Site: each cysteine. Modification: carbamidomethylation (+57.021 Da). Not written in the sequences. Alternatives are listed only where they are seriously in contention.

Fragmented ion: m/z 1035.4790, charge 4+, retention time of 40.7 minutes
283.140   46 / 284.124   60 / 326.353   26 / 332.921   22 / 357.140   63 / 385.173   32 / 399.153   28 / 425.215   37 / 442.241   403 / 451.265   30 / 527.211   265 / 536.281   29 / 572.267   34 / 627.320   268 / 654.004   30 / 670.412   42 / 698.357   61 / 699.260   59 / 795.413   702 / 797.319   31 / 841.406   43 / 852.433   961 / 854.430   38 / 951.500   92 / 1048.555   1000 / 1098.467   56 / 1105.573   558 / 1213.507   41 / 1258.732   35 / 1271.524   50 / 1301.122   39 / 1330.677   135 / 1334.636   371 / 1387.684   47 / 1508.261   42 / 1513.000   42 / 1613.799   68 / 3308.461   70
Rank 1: VLHSFPNQNNDDHNNQTNAISPPLHDNLHTLDTYSR (prob. 0.45)
Peak identities: 425.215 is y3 | 1105.573 is y9 | 1334.636 is y11 | 841.406 is y14 2+ | 795.413 is b7

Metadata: The sample was taken from Schistosoma mansoni. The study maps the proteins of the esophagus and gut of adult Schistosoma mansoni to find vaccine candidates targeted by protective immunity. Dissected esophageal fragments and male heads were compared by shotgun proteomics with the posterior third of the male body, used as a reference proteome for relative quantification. Sample details: material: esophageal fragment; time: adult, 45 days after mouse infection. The peptides come from proteins digested with trypsin.